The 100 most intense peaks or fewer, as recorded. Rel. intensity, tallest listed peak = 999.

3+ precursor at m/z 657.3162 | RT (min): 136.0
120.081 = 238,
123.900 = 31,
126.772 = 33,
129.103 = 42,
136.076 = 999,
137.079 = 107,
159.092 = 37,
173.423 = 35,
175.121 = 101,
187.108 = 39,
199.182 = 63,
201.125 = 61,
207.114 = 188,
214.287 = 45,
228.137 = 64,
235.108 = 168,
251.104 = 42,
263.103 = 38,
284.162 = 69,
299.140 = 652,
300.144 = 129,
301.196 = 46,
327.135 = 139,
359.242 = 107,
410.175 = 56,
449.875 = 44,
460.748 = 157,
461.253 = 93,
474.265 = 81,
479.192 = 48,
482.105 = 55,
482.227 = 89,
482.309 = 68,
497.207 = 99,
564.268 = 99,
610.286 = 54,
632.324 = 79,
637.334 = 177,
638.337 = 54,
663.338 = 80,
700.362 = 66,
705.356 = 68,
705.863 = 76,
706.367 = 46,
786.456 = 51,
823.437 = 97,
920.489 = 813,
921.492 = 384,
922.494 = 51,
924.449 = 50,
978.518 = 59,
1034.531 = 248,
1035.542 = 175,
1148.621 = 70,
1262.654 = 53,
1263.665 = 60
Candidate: YYSFFDLNPK[Carboxymethyl]YDAIR
ID confidence: 0.75
Close rivals: other, probability 0.25
Explained peaks: 120.081 (F immonium), 136.076 (Y immonium), 137.079 (Y immonium 13C), 175.121 (y(1)), 207.114 (internal-SF-CO), 228.137 (internal-LN), 235.108 (internal-SF), 251.104 (internal-YS), 263.103 (internal-FD), 284.162 (internal-PK[Carboxymethyl]), 299.140 (a(2)), 300.144 (a(2) 13C), 327.135 (b(2)), 359.242 (y(3)), 410.175 (internal-FFD), 460.748 (y(7)^2), 461.253 (y(7)^2 13C), 474.265 (y(4)), 497.207 (internal-SFFD), 637.334 (y(5)), 638.337 (y(5) 13C), 705.356 (y(11)^2), 705.863 (y(11)^2 13C), 706.367 (y(11)^2 13C2), 823.437 (y(6)), 920.489 (y(7)), 921.492 (y(7) 13C), 922.494 (y(7) 13C2), 1034.531 (y(8)), 1035.542 (y(8) 13C), 1262.654 (y(10)), 1263.665 (y(10) 13C)

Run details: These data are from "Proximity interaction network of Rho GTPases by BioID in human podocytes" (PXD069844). Organism: Homo sapiens. The sample: material: immortalized podocytes, streptavidin pulldown; treatment: BioID bait Rac1; genotype: wild type. Proteins were subjected to digestion with trypsin. Acquisition was done on Orbitrap Fusion.